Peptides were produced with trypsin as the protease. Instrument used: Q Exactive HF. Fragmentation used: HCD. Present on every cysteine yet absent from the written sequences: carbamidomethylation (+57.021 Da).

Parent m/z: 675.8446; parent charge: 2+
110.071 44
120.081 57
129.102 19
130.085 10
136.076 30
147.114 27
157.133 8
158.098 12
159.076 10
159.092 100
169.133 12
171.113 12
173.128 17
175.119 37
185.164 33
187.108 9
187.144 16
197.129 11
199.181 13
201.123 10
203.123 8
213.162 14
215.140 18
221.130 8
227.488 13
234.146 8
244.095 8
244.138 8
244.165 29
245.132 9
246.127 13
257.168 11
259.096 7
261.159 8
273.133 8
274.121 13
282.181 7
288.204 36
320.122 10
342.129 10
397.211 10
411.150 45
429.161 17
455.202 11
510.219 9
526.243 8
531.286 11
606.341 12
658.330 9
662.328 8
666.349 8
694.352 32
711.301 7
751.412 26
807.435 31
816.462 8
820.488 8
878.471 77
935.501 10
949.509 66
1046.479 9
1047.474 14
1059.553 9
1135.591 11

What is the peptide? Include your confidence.
AGSWAAIYQDIR
Confidence in the match: 0.99

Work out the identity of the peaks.
159.092 [imm(W)]; 878.471 [y7]; 949.509 [y8]; 175.119 [y1]; 288.204 [y2]; 694.352 [y5]; 807.435 [y6]; 136.076 [imm(Y)]; 455.202 [b5-H2O]; 1135.591 [y9]; 531.286 [y4]; 526.243 [b6-H2O]

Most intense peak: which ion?
The ion imm(W) gives the peak at m/z 159.092; it corresponds to the immonium ion of tryptophan.

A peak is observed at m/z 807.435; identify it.
m/z 807.435 = y6; the last 6 residues (IYQDIR), charge 1+.

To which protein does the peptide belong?
Tyrosine-protein phosphatase non-receptor type (PTPN1, A0AAA9TFV5), residues 13 to 24.

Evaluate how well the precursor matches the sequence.
The mass error is +1.4 ppm, as the calculated m/z is 675.8437.